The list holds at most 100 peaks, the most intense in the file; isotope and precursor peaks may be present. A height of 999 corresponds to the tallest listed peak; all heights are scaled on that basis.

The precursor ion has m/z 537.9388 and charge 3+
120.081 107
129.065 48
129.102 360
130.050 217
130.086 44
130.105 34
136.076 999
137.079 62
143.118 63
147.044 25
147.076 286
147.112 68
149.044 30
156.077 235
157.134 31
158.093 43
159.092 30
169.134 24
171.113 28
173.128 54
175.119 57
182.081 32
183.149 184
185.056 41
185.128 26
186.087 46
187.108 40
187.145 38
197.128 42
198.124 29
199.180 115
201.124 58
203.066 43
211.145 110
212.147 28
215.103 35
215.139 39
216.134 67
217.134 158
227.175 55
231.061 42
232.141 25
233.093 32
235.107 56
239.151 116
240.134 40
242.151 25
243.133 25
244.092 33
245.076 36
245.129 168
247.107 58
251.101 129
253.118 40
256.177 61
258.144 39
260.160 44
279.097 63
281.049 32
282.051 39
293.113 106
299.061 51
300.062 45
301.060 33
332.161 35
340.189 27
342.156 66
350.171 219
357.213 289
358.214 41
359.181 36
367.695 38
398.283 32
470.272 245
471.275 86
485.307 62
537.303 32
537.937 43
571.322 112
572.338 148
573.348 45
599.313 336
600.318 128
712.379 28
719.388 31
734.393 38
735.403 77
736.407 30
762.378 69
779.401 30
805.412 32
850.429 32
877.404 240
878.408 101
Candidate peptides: {"VRVDEYDYSKPIQ": "high"}
Modifications: none
Chemical formula: C72H110N18O24
Theoretical neutral mass: 1610.7940 Da
Precursor error: +0.3 ppm
Share of listed intensity explained: 61%
Protein match: Succinate dehydrogenase [ubiquinone] flavoprotein subunit, mitochondrial (Sdha, Q8K2B3)
Organism: Mus musculus
Peptide ends: one end was not made by the enzyme
Residues the ladder does not order: V1-R2, V3-D4
Annotation: 147.076 y_1 | 260.160 y_2 | 357.213 y_3 | 485.307 y_4 | 572.338 y_5 | 735.403 y_6 | 850.429 y_7 | 256.177 b_2 | 470.272 b_4 | 599.313 b_5 | 762.378 b_6 | 877.404 b_7 | 129.065 y_1-H2O | 130.050 y_1-NH3 | 242.151 y_2-H2O | 243.133 y_2-NH3 | 340.189 y_3-NH3 | 239.151 b_2-NH3 | 120.081 b_2-NH3++ | 571.322 a_5 | 537.937 parent+++ | 183.149 int(PI-CO) | 187.108 int(VD-CO) | 198.124 int(SK-H2O) | 211.145 int(PI) | 215.103 int(VD) | 216.134 int(SK) | 233.093 int(YS-H2O) | 245.076 int(DE) | 251.101 int(YS) | 279.097 int(YD) | 293.113 int(EY) | 136.076 imm(Y) | 137.079 imm(Y) M+1 | 212.147 int(PI) M+1 | 358.214 y_3 M+1 | 471.275 b_4 M+1 | 600.318 b_5 M+1 | 736.407 y_6 M+1 | 878.408 b_7 M+1

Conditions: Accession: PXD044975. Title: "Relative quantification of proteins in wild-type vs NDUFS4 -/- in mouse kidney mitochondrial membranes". The sample was obtained from Mus musculus. Conditions of this sample: material: kidney mitochondrial membranes; genotype: Ndufs4 knockout (-/-); health: Leigh syndrome model; time: age 4-5 weeks. Protein cleavage by trypsin. Mass spectrometer: Q Exactive HF. Fragmentation method: HCD.